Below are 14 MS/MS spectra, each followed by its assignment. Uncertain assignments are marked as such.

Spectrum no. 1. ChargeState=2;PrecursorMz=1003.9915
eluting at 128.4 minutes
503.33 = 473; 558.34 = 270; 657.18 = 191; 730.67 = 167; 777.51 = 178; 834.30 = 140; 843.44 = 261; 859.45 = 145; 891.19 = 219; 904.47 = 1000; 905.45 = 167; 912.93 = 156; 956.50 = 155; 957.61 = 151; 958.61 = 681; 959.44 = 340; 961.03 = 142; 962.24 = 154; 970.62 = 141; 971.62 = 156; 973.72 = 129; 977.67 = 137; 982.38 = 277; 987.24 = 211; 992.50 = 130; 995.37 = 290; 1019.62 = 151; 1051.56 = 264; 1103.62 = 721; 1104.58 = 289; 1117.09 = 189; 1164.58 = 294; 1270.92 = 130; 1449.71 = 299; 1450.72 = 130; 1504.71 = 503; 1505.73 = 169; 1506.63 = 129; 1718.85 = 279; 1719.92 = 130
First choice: [TMT6plex]-TGN[Deamidated]ANTDFIWVGPDNR
Reliability: 98%
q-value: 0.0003; Protein match: Amphoterin-induced protein 2 (AMIGO2, Q86SJ2); Neutral mass: 2005.968 Da
Peaks accounted for:
503.33 = 473 b3; 558.34 = 270 y5; 657.18 = 191 none; 730.67 = 167 none; 777.51 = 178 none; 834.30 = 140 none; 843.44 = 261 y7; 859.45 = 145 none; 891.19 = 219 none; 904.47 = 1000 b7; 905.45 = 167 b7 M+1; 912.93 = 156 none; 956.50 = 155 y8; 957.61 = 151 none; 958.61 = 681 none; 959.44 = 340 none; 961.03 = 142 none; 962.24 = 154 none; 970.62 = 141 none; 971.62 = 156 none; 973.72 = 129 none; 977.67 = 137 none; 982.38 = 277 none; 987.24 = 211 none; 992.50 = 130 none; 995.37 = 290 none; 1019.62 = 151 none; 1051.56 = 264 b8; 1103.62 = 721 y9; 1104.58 = 289 y9 M+1; 1117.09 = 189 none; 1164.58 = 294 b9; 1270.92 = 130 none; 1449.71 = 299 b11; 1450.72 = 130 b11 M+1; 1504.71 = 503 y13; 1505.73 = 169 y13 M+1; 1506.63 = 129 none; 1718.85 = 279 b14; 1719.92 = 130 b14 M+1

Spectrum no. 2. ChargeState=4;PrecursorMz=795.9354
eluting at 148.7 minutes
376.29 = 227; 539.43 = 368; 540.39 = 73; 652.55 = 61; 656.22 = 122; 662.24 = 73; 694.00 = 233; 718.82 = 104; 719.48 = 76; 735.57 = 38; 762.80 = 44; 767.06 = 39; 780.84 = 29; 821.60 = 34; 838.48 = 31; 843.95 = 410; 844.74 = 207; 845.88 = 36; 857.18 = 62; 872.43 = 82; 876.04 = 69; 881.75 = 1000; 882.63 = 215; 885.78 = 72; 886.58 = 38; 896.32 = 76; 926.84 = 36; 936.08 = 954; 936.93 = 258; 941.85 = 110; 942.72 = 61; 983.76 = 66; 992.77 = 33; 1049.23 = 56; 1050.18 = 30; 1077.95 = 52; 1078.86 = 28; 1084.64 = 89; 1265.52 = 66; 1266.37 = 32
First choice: [TMT6plex]-HSTPQNK[TMT6plex]NAVSVHSNLNSEAVMK[TMT6plex] at M+1
Reliability: 35%
Neutral mass: 3179.712 Da (M+1 peak)
Peaks accounted for:
376.29 = 227 y1; 539.43 = 368 none; 540.39 = 73 none; 652.55 = 61 none; 656.22 = 122 none; 662.24 = 73 none; 694.00 = 233 none; 718.82 = 104 b9²⁺; 719.48 = 76 none; 735.57 = 38 none; 762.80 = 44 none; 767.06 = 39 none; 780.84 = 29 none; 821.60 = 34 none; 838.48 = 31 none; 843.95 = 410 y19³⁺; 844.74 = 207 none; 845.88 = 36 none; 857.18 = 62 none; 872.43 = 82 y14²⁺; 876.04 = 69 y20³⁺; 881.75 = 1000 none; 882.63 = 215 none; 885.78 = 72 none; 886.58 = 38 none; 896.32 = 76 none; 926.84 = 36 none; 936.08 = 954 none; 936.93 = 258 none; 941.85 = 110 none; 942.72 = 61 none; 983.76 = 66 none; 992.77 = 33 none; 1049.23 = 56 none; 1050.18 = 30 none; 1077.95 = 52 none; 1078.86 = 28 none; 1084.64 = 89 none; 1265.52 = 66 none; 1266.37 = 32 none

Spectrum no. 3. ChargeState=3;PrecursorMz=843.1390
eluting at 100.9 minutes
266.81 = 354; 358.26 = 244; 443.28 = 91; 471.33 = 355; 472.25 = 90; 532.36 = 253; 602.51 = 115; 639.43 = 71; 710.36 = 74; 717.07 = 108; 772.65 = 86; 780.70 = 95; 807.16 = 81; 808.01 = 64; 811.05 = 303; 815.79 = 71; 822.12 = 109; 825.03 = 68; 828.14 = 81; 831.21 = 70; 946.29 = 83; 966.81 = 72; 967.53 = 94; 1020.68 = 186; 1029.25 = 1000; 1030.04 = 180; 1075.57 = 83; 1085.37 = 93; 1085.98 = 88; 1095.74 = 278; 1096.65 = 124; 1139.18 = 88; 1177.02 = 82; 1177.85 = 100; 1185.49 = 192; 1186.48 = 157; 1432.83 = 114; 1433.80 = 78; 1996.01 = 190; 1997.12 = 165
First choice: [TMT6plex]-QIPAAQEQPFIVSNQN[Deamidated]K[TMT6plex]R
Reliability: 90%
Close rivals: [TMT6plex]-QIPAAQEQPFIVSN[Deamidated]QNK[TMT6plex]R (confidence 5%)
These differ only in where the modification sits.
Protein match: Integrin alpha-2 (ITGA2, P17301); Neutral mass: 2526.395 Da
Peaks accounted for, taking the likeliest candidate:
266.81 = 354 y2²⁺; 358.26 = 244 b1; 443.28 = 91 a2; 471.33 = 355 b2; 472.25 = 90 b2 M+1; 532.36 = 253 y2; 602.51 = 115 none; 639.43 = 71 b4; 710.36 = 74 b5; 717.07 = 108 y10²⁺; 772.65 = 86 none; 780.70 = 95 none; 807.16 = 81 none; 808.01 = 64 none; 811.05 = 303 b13-H2O²⁺; 815.79 = 71 none; 822.12 = 109 none; 825.03 = 68 none; 828.14 = 81 none; 831.21 = 70 none; 946.29 = 83 none; 966.81 = 72 none; 967.53 = 94 b7; 1020.68 = 186 none; 1029.25 = 1000 y16²⁺; 1030.04 = 180 none; 1075.57 = 83 y7; 1085.37 = 93 y17²⁺; 1085.98 = 88 none; 1095.74 = 278 b8; 1096.65 = 124 b8 M+1; 1139.18 = 88 none; 1177.02 = 82 b17²⁺; 1177.85 = 100 none; 1185.49 = 192 none; 1186.48 = 157 none; 1432.83 = 114 y10; 1433.80 = 78 y10 M+1; 1996.01 = 190 b16; 1997.12 = 165 b16 M+1

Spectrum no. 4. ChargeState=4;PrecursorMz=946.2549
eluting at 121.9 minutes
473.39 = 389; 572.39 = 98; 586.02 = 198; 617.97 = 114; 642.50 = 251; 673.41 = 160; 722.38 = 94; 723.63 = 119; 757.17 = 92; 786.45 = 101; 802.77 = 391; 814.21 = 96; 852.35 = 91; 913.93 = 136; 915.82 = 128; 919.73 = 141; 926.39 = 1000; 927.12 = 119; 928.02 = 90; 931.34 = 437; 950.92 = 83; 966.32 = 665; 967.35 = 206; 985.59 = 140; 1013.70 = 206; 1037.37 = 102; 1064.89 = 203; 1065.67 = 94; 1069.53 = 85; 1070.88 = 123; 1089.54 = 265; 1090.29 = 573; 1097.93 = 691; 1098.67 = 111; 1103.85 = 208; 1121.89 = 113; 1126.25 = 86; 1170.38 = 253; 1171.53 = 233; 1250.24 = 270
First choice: [TMT6plex]-TFGHLSLGQIC[Carbamidomethyl]C[Carbamidomethyl]PDDPQPAK[TMT6plex]DQLATVPK[TMT6plex] at M+1
Reliability: 70%
Close rivals: [TMT6plex]-TFGHLSLGQIC[Carbamidomethyl]C[Carbamidomethyl]PDDPQPAK[TMT6plex]DQ[Deamidated]LATVPK[TMT6plex] (confidence 5%)
Neutral mass: 3780.990 Da (M+1 peak)
Peaks accounted for, taking the likeliest candidate:
473.39 = 389 y2; 572.39 = 98 y3; 586.02 = 198 b9²⁺; 617.97 = 114 none; 642.50 = 251 b10²⁺; 673.41 = 160 y4; 722.38 = 94 b11²⁺; 723.63 = 119 none; 757.17 = 92 none; 786.45 = 101 none; 802.77 = 391 b12²⁺; 814.21 = 96 none; 852.35 = 91 none; 913.93 = 136 y20³⁺; 915.82 = 128 none; 919.73 = 141 none; 926.39 = 1000 none; 927.12 = 119 none; 928.02 = 90 none; 931.34 = 437 none; 950.92 = 83 none; 966.32 = 665 b15²⁺; 967.35 = 206 none; 985.59 = 140 y7 or b7; 1013.70 = 206 none; 1037.37 = 102 none; 1064.89 = 203 none; 1065.67 = 94 none; 1069.53 = 85 b17-H2O²⁺; 1070.88 = 123 none; 1089.54 = 265 y16²⁺; 1090.29 = 573 none; 1097.93 = 691 none; 1098.67 = 111 none; 1103.85 = 208 b26³⁺; 1121.89 = 113 none; 1126.25 = 86 none; 1170.38 = 253 none; 1171.53 = 233 none; 1250.24 = 270 none

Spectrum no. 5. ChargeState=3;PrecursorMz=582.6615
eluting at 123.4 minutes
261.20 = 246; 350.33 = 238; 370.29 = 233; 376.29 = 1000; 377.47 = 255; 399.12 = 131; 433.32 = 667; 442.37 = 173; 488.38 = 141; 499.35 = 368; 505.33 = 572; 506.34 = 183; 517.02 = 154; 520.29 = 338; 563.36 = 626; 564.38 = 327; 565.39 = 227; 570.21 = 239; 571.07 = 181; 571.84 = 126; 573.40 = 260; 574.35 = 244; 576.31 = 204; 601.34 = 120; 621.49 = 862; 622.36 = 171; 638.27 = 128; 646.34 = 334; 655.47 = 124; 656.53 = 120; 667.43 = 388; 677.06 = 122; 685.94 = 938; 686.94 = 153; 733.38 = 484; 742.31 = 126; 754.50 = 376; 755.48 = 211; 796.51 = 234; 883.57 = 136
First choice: [TMT6plex]-LLQAVEN[Deamidated]GDAEK[TMT6plex]
Reliability: 90%
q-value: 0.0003; Protein match: Ankycorbin (RAI14, Q9P0K7); Neutral mass: 1744.963 Da
Peaks accounted for:
261.20 = 246 none; 350.33 = 238 none; 370.29 = 233 none; 376.29 = 1000 y1; 377.47 = 255 y1 M+1; 399.12 = 131 none; 433.32 = 667 b6-H2O²⁺; 442.37 = 173 b6²⁺; 488.38 = 141 none; 499.35 = 368 none; 505.33 = 572 y2; 506.34 = 183 y2 M+1; 517.02 = 154 none; 520.29 = 338 none; 563.36 = 626 none; 564.38 = 327 none; 565.39 = 227 none; 570.21 = 239 none; 571.07 = 181 none; 571.84 = 126 none; 573.40 = 260 none; 574.35 = 244 none; 576.31 = 204 y3; 601.34 = 120 none; 621.49 = 862 b10²⁺; 622.36 = 171 none; 638.27 = 128 none; 646.34 = 334 none; 655.47 = 124 b4; 656.53 = 120 none; 667.43 = 388 none; 677.06 = 122 b11-H2O²⁺; 685.94 = 938 b11²⁺; 686.94 = 153 none; 733.38 = 484 none; 742.31 = 126 none; 754.50 = 376 b5; 755.48 = 211 b5 M+1; 796.51 = 234 none; 883.57 = 136 b6

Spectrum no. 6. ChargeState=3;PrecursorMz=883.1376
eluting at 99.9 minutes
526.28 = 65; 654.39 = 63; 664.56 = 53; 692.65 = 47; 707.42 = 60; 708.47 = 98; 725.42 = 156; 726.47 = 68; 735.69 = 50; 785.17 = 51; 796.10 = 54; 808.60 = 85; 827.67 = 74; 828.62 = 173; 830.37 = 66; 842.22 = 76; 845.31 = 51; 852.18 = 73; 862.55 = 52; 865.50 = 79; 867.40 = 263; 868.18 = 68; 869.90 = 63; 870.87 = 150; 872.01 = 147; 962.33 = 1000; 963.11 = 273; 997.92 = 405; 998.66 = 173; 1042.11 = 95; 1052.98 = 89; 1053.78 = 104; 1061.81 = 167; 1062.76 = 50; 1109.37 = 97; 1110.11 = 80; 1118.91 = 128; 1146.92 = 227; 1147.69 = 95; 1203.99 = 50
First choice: GGQIGLQAPGLSVSGPQGHLESGSGK[TMT6plex]
Reliability: 90%
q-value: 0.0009; Protein match: Neuroblast differentiation-associated protein AHNAK (AHNAK, Q09666); Neutral mass: 2646.391 Da
Peaks accounted for:
526.28 = 65 b6; 654.39 = 63 b7; 664.56 = 53 y5; 692.65 = 47 none; 707.42 = 60 b8-H2O; 708.47 = 98 b8-NH3 or y20³⁺; 725.42 = 156 b8; 726.47 = 68 b8 M+1; 735.69 = 50 y13²⁺; 785.17 = 51 y14²⁺; 796.10 = 54 none; 808.60 = 85 none; 827.67 = 74 none; 828.62 = 173 y15²⁺; 830.37 = 66 none; 842.22 = 76 none; 845.31 = 51 y24³⁺; 852.18 = 73 none; 862.55 = 52 none; 865.50 = 79 none; 867.40 = 263 none; 868.18 = 68 none; 869.90 = 63 none; 870.87 = 150 none; 872.01 = 147 none; 962.33 = 1000 y18²⁺; 963.11 = 273 none; 997.92 = 405 y19²⁺; 998.66 = 173 none; 1042.11 = 95 none; 1052.98 = 89 none; 1053.78 = 104 none; 1061.81 = 167 y20²⁺; 1062.76 = 50 none; 1109.37 = 97 none; 1110.11 = 80 none; 1118.91 = 128 none; 1146.92 = 227 y22²⁺; 1147.69 = 95 none; 1203.99 = 50 none

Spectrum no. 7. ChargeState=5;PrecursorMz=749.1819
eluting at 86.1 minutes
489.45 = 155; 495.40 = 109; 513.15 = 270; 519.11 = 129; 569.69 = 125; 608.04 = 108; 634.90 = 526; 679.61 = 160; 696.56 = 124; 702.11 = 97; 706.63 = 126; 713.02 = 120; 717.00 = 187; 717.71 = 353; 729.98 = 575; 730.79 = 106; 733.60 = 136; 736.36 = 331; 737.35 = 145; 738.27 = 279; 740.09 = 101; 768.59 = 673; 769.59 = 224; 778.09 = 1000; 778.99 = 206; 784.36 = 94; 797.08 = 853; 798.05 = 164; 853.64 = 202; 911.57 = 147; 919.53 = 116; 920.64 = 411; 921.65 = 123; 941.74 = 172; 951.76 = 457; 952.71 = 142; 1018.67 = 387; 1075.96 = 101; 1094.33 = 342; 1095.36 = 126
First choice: [TMT6plex]-SHMSGSPGPGGSNTAPSTPVIGGSDK[TMT6plex]PGMEEK[TMT6plex] at M+1
Reliability: 85%
Protein match: Extended synaptotagmin-2 (ESYT2, A0FGR8); Neutral mass: 3740.873 Da (M+1 peak)
Peaks accounted for:
489.45 = 155 none; 495.40 = 109 none; 513.15 = 270 none; 519.11 = 129 none; 569.69 = 125 none; 608.04 = 108 none; 634.90 = 526 b12²⁺; 679.61 = 160 none; 696.56 = 124 y8²⁺; 702.11 = 97 none; 706.63 = 126 none; 713.02 = 120 none; 717.00 = 187 none; 717.71 = 353 none; 729.98 = 575 y17³⁺; 730.79 = 106 none; 733.60 = 136 none; 736.36 = 331 none; 737.35 = 145 none; 738.27 = 279 none; 740.09 = 101 y9²⁺; 768.59 = 673 y10²⁺; 769.59 = 224 none; 778.09 = 1000 b15²⁺; 778.99 = 206 none; 784.36 = 94 none; 797.08 = 853 y11²⁺; 798.05 = 164 none; 853.64 = 202 y12²⁺; 911.57 = 147 b18-H2O²⁺; 919.53 = 116 y6; 920.64 = 411 b18²⁺; 921.65 = 123 none; 941.74 = 172 b26³⁺; 951.76 = 457 y14²⁺; 952.71 = 142 none; 1018.67 = 387 b20²⁺; 1075.96 = 101 none; 1094.33 = 342 y17²⁺; 1095.36 = 126 none

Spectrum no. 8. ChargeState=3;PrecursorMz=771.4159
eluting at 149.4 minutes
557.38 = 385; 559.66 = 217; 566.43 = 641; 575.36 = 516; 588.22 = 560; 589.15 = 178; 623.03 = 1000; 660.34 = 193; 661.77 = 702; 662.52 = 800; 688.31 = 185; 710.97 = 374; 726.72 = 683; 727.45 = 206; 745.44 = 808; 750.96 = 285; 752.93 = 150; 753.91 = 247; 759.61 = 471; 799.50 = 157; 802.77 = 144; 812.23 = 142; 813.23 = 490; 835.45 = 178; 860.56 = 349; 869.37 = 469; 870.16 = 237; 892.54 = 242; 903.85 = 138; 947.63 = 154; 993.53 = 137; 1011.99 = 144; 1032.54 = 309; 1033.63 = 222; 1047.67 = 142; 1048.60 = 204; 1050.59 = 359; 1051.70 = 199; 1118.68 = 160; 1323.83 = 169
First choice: [TMT6plex]-LFSEIQTTLGTFGLN[Deamidated]GLDR
Reliability: 80%
Neutral mass: 2311.226 Da
Peaks accounted for:
557.38 = 385 none; 559.66 = 217 none; 566.43 = 641 none; 575.36 = 516 y5; 588.22 = 560 none; 589.15 = 178 none; 623.03 = 1000 b9-H2O²⁺; 660.34 = 193 b10²⁺; 661.77 = 702 none; 662.52 = 800 none; 688.31 = 185 none; 710.97 = 374 b11²⁺; 726.72 = 683 none; 727.45 = 206 y7-H2O; 745.44 = 808 y7; 750.96 = 285 none; 752.93 = 150 none; 753.91 = 247 none; 759.61 = 471 none; 799.50 = 157 none; 802.77 = 144 none; 812.23 = 142 none; 813.23 = 490 b13²⁺; 835.45 = 178 none; 860.56 = 349 b14-H2O²⁺; 869.37 = 469 b14²⁺; 870.16 = 237 none; 892.54 = 242 y8; 903.85 = 138 none; 947.63 = 154 b6; 993.53 = 137 y9; 1011.99 = 144 b17²⁺; 1032.54 = 309 none; 1033.63 = 222 none; 1047.67 = 142 none; 1048.60 = 204 b7; 1050.59 = 359 y10; 1051.70 = 199 y10 M+1; 1118.68 = 160 none; 1323.83 = 169 none

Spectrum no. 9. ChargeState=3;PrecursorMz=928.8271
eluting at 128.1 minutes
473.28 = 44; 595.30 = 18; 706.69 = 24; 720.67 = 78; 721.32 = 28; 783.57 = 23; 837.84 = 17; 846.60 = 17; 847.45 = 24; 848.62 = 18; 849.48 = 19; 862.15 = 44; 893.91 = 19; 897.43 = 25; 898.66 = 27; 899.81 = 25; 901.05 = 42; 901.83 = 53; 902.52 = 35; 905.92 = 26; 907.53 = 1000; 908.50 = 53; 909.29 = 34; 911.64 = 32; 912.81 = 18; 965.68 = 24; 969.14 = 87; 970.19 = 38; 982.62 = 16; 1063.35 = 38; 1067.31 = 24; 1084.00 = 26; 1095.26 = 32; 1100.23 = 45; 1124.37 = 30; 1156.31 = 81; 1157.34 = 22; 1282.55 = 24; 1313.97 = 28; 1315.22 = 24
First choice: unknown
Neutral mass: 2783.459 Da

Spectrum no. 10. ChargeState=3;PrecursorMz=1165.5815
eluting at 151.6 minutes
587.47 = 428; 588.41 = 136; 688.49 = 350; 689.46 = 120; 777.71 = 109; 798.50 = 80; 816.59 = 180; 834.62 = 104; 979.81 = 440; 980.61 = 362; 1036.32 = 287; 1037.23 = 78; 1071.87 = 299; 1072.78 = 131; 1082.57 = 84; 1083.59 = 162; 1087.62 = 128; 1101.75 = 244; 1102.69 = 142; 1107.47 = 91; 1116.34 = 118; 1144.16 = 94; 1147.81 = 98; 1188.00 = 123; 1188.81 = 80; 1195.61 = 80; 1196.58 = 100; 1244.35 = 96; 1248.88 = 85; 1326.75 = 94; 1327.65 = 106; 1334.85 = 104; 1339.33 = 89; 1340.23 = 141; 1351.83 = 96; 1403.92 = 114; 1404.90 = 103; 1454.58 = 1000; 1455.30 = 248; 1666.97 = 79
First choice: [TMT6plex]-TC[Carbamidomethyl]SDSC[Carbamidomethyl]AALMNLIQYIASYGDLQTPNK[TMT6plex] at M+2
Reliability: 70%
Close rivals: [TMT6plex]-TC[Carbamidomethyl]SDSC[Carbamidomethyl]AALMN[Deamidated]LIQYIASYGDLQTPNK[TMT6plex] at M+1 (confidence 15%)
Deamidation and a 13C precursor both add about 1 Da.
Protein match: Autophagy-related protein 2 homolog B (ATG2B, Q96BY7); Neutral mass: 3493.723 Da (M+2 peak)
Peaks accounted for, taking the likeliest candidate:
587.47 = 428 y3; 588.41 = 136 y3 M+1; 688.49 = 350 y4; 689.46 = 120 y4 M+1; 777.71 = 109 b12²⁺; 798.50 = 80 y5-H2O; 816.59 = 180 y5; 834.62 = 104 none; 979.81 = 440 b15²⁺; 980.61 = 362 none; 1036.32 = 287 b16²⁺; 1037.23 = 78 none; 1071.87 = 299 b17²⁺; 1072.78 = 131 none; 1082.57 = 84 b8; 1083.59 = 162 y8-H2O; 1087.62 = 128 none; 1101.75 = 244 y8; 1102.69 = 142 y8 M+1; 1107.47 = 91 none; 1116.34 = 118 none; 1144.16 = 94 none; 1147.81 = 98 none; 1188.00 = 123 none; 1188.81 = 80 none; 1195.61 = 80 b9; 1196.58 = 100 b19²⁺; 1244.35 = 96 none; 1248.88 = 85 none; 1326.75 = 94 b10; 1327.65 = 106 none; 1334.85 = 104 y10-NH3; 1339.33 = 89 b22²⁺; 1340.23 = 141 none; 1351.83 = 96 y10; 1403.92 = 114 none; 1404.90 = 103 none; 1454.58 = 1000 none; 1455.30 = 248 none; 1666.97 = 79 b13

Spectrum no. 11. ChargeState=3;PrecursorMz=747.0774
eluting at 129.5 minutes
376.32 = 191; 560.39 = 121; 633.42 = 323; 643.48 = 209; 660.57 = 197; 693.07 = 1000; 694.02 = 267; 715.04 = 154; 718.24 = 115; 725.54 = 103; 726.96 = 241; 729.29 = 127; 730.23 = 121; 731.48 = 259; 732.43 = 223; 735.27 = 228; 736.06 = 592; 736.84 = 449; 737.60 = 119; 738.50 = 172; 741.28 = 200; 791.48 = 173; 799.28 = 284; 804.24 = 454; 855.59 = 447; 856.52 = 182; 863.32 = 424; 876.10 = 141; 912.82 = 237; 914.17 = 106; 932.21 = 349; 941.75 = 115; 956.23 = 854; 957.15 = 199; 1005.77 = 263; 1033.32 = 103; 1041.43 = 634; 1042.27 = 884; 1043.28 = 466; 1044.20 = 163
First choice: unassigned
Neutral mass: 2238.210 Da

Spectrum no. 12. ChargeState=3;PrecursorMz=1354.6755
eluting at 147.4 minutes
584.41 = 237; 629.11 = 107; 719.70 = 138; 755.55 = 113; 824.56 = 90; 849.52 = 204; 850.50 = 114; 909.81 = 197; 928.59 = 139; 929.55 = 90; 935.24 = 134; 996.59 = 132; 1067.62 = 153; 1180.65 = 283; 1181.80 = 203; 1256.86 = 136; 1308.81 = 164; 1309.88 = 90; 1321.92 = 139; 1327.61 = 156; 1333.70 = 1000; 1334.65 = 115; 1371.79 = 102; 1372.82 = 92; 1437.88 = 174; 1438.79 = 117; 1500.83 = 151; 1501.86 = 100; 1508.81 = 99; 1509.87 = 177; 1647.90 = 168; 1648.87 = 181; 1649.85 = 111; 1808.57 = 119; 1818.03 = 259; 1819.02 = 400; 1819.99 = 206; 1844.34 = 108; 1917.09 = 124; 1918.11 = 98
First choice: [TMT6plex]-FQSSAVM[Oxidation]ALQ[Deamidated]EAC[Carbamidomethyl]EAYLVGLFEDTNLC[Carbamidomethyl]AIHAK[TMT6plex]
Reliability: 45%
Close rivals: [TMT6plex]-FQSSAVM[Oxidation]ALQEAC[Carbamidomethyl]EAYLVGLFEDTN[Deamidated]LC[Carbamidomethyl]AIHAK[TMT6plex] (confidence 10%); [TMT6plex]-FQSSAVM[Oxidation]ALQEAC[Carbamidomethyl]EAYLVGLFEDTNLC[Carbamidomethyl]AIHAK[TMT6plex] at M+1 (confidence 10%)
Neutral mass: 4061.005 Da
Peaks accounted for, taking the likeliest candidate:
584.41 = 237 y3; 629.11 = 107 y9²⁺; 719.70 = 138 none; 755.55 = 113 y18³⁺ or b12²⁺; 824.56 = 90 y12²⁺; 849.52 = 204 b6; 850.50 = 114 b6 M+1; 909.81 = 197 y14²⁺; 928.59 = 139 y6; 929.55 = 90 y6 M+1; 935.24 = 134 none; 996.59 = 132 b7; 1067.62 = 153 b8; 1180.65 = 283 b9; 1181.80 = 203 b9 M+1; 1256.86 = 136 y9; 1308.81 = 164 none; 1309.88 = 90 none; 1321.92 = 139 none; 1327.61 = 156 none; 1333.70 = 1000 none; 1334.65 = 115 none; 1371.79 = 102 y10; 1372.82 = 92 y10 M+1; 1437.88 = 174 none; 1438.79 = 117 none; 1500.83 = 151 y11; 1501.86 = 100 y11 M+1; 1508.81 = 99 none; 1509.87 = 177 b12; 1647.90 = 168 y12; 1648.87 = 181 y12 M+1; 1649.85 = 111 none; 1808.57 = 119 b30²⁺; 1818.03 = 259 y14; 1819.02 = 400 none; 1819.99 = 206 none; 1844.34 = 108 b31²⁺; 1917.09 = 124 y15; 1918.11 = 98 y15 M+1

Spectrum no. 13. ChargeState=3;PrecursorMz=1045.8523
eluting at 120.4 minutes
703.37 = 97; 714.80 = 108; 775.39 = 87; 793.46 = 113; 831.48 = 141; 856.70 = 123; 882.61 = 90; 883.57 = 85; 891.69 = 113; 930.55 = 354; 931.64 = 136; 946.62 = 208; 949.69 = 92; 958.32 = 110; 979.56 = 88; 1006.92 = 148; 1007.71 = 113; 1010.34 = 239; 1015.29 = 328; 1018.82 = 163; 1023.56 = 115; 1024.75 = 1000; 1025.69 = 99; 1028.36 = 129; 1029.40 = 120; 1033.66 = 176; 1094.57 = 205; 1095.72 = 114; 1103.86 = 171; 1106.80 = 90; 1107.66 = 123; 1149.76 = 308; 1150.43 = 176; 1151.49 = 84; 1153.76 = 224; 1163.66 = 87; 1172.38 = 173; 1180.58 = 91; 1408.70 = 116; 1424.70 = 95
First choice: unidentified
Neutral mass: 3134.535 Da

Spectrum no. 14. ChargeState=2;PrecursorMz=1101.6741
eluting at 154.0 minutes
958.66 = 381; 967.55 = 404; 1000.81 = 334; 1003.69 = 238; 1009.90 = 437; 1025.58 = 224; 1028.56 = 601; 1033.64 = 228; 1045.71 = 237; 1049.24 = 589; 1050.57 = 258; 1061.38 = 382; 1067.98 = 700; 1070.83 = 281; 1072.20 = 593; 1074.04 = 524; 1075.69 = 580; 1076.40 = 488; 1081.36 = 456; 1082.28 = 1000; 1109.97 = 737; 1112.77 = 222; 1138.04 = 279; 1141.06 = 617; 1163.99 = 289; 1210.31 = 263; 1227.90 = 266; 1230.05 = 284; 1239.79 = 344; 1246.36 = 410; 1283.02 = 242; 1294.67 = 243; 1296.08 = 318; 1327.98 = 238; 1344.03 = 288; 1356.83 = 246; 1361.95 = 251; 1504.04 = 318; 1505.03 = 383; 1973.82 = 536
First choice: [TMT6plex]-LQNIFLGLVNIIEEK[TMT6plex] at M+1
Reliability: 40%
Neutral mass: 2201.334 Da (M+1 peak)
Peaks accounted for:
958.66 = 381 b6; 967.55 = 404 none; 1000.81 = 334 none; 1003.69 = 238 none; 1009.90 = 437 none; 1025.58 = 224 none; 1028.56 = 601 none; 1033.64 = 228 none; 1045.71 = 237 none; 1049.24 = 589 none; 1050.57 = 258 none; 1061.38 = 382 none; 1067.98 = 700 none; 1070.83 = 281 none; 1072.20 = 593 none; 1074.04 = 524 y7; 1075.69 = 580 none; 1076.40 = 488 none; 1081.36 = 456 none; 1082.28 = 1000 none; 1109.97 = 737 none; 1112.77 = 222 none; 1138.04 = 279 none; 1141.06 = 617 none; 1163.99 = 289 none; 1210.31 = 263 none; 1227.90 = 266 b9; 1230.05 = 284 none; 1239.79 = 344 none; 1246.36 = 410 none; 1283.02 = 242 none; 1294.67 = 243 none; 1296.08 = 318 none; 1327.98 = 238 none; 1344.03 = 288 none; 1356.83 = 246 y10; 1361.95 = 251 none; 1504.04 = 318 y11; 1505.03 = 383 none; 1973.82 = 536 none

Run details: The sample comes from Homo sapiens. Proximity-labeling proteomics compared the interaction partners of the closely related G protein subunits Gαi1 and Gαi2 to explain why Gαi1 engages targets such as PDZ-RhoGEF more strongly. Labeled proteins were digested on bead, multiplexed with TMT 11-plex and fractionated, so each run mixes all conditions. On-bead tryptic digestion of proximity-labeled proteins, TMT 11-plex labeling, high-pH reversed-phase fractionation into eight fractions; nanoLC C18 50 cm, Orbitrap Fusion with multinotch SPS-MS3 quantitation. Protease for the digest: trypsin. Measured on Orbitrap Fusion (CID). Fragment masses are of low resolution, good to about 0.5 m/z.